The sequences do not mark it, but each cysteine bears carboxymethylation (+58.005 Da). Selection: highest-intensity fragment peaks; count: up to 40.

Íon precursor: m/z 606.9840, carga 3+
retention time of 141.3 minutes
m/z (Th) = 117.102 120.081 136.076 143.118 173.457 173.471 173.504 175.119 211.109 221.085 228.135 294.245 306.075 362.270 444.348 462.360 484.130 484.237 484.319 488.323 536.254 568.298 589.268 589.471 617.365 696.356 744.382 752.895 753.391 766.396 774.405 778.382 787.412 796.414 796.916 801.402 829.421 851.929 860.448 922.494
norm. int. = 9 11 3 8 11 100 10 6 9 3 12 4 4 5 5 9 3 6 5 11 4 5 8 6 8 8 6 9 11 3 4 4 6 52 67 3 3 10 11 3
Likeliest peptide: none found
Neutral mass: 1817.930 Da

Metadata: In terms of species, the sample is from Homo sapiens. Doxycycline-induced BirA-Rho GTPase, 50 uM biotin 16 h, RIPA lysis, streptavidin pulldown, gel stacking band, trypsin digestion, nanoLC 3 h gradient, Orbitrap Fusion HCD, Mascot search. The sample: material: immortalized podocytes, streptavidin pulldown; treatment: BioID bait Cdc42; genotype: wild type. Digestion enzyme: trypsin. Analysis was carried out on Orbitrap Fusion.